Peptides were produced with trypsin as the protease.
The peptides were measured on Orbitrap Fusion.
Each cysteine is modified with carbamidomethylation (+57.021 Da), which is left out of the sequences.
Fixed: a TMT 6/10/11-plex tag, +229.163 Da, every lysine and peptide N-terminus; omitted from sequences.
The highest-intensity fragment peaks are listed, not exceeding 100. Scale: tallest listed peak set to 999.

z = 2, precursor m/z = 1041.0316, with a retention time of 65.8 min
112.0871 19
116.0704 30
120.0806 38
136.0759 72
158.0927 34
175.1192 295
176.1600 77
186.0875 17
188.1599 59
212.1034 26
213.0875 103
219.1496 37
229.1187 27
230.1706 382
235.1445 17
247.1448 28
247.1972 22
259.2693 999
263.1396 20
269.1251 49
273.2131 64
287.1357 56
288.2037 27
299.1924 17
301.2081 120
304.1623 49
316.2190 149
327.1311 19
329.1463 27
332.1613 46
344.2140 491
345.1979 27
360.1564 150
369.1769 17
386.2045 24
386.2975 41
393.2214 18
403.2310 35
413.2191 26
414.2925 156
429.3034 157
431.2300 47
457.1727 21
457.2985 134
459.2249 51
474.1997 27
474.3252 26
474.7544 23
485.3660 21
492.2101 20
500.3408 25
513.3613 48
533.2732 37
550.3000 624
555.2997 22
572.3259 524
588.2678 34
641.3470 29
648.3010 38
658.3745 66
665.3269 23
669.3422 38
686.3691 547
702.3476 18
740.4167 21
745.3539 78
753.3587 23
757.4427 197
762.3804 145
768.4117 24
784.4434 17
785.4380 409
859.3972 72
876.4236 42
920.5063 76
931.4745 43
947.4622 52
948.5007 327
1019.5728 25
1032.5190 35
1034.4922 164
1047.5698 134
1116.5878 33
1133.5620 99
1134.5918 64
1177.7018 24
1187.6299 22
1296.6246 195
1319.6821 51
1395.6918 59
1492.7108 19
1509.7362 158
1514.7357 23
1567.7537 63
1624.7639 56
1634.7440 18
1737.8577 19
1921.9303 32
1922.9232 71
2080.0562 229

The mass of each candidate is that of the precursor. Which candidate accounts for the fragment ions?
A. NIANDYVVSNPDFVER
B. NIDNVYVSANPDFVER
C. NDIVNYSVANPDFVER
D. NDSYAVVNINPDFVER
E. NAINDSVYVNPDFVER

Answer: B

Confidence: 99%
Peak labels: 175.1192 is y1+, 304.1623 is y2+, 403.2310 is y3+, 550.3000 is y4+, 665.3269 is y5+, 762.3804 is y6+, 876.4236 is y7+, 947.4622 is y8+, 1034.4922 is y9+, 1133.5620 is y10+, 1296.6246 is y11+, 1395.6918 is y12+, 1509.7362 is y13+, 1624.7639 is y14+, 1737.8577 is y15+, 344.2140 is b1+, 457.2985 is b2+, 572.3259 is b3+, 686.3691 is b4+, 785.4380 is b5+, 948.5007 is b6+, 1047.5698 is b7+, 1134.5918 is b8+, 1319.6821 is b10+, 158.0927 is y1-NH3+, 287.1357 is y2-NH3+, 386.2045 is y3-NH3+, 533.2732 is y4-NH3+, 648.3010 is y5-NH3+, 745.3539 is y6-NH3+, 859.3972 is y7-NH3+, 1492.7108 is y13-NH3+, 555.2997 is b3-NH3+, 669.3422 is b4-NH3+, 768.4117 is b5-NH3+, 931.4745 is b6-NH3+, 1116.5878 is b8-H2O+, 1187.6299 is b9-H2O+, 1514.7357 is b12-NH3+, 316.2190 is a1+, 429.3034 is a2+, 658.3745 is a4+, 757.4427 is a5+, 920.5063 is a6+, 1019.5728 is a7+, 1032.5190 is prec-NH3++, 186.0875 is AN internal, 212.1034 is NP internal, 213.0875 is PD internal, 219.1496 is FV-CO internal, 229.1187 is ID internal, 235.1445 is VY-CO internal, 247.1448 is FV internal, 263.1396 is VY internal, 327.1311 is NPD internal, 329.1463 is DNV internal, 360.1564 is PDF internal, 459.2249 is PDFV internal, 474.1997 is NPDF internal, 492.2101 is DNVY internal, 588.2678 is PDFVE internal, 112.0871 is immonium R-NH3, 120.0806 is immonium F, 136.0759 is immonium Y, 230.1706 is cleaved tag